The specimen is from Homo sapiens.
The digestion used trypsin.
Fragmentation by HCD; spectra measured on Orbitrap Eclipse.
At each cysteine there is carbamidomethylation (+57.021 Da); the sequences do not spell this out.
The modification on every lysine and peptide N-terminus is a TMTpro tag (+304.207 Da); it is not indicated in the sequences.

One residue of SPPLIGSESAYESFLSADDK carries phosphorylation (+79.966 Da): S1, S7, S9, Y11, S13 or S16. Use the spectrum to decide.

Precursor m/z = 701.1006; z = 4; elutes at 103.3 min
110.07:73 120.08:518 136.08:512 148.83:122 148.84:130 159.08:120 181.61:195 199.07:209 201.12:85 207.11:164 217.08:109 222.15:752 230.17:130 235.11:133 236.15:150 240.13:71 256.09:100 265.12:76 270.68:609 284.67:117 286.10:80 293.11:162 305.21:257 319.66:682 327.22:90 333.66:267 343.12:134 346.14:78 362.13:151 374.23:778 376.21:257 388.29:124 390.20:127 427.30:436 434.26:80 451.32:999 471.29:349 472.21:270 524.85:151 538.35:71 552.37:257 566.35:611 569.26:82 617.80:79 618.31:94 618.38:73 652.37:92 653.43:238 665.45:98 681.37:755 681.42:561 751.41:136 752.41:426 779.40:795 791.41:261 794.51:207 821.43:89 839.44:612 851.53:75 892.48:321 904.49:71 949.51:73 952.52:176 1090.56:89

Fits S1, not S7: b1 at 472.21, b4 at 779.40 and b5 at 892.48. S1 accounts for b1 at 472.21, b4 at 779.40 and b5 at 892.48, which S9 cannot do. b1 at 472.21, b4 at 779.40 and b5 at 892.48: consistent with S1, not with Y11. The residue carrying it is S1: S[+79.9663]PPLIGSESAYESFLSADDK.

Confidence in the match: 99%
Annotation:
120.08,immonium F
136.08,immonium Y
159.08,int(SA)
199.07,int(SE-H2O)
201.12,int(LS)
207.11,int(AY-CO)
217.08,int(SE)
235.11,int(AY)
265.12,int(YE-CO)
293.11,int(YE)
305.21,tag ion
451.32,y1
471.29,b2-H3PO4
472.21,b1
566.35,y2
569.26,b2
681.37,y3
681.42,b4-H3PO4
751.41,a4
752.41,y4
779.40,b4
794.51,b5-H3PO4
821.43,y5-H2O
839.44,y5
851.53,b6-H3PO4
892.48,b5
949.51,b6
952.52,y6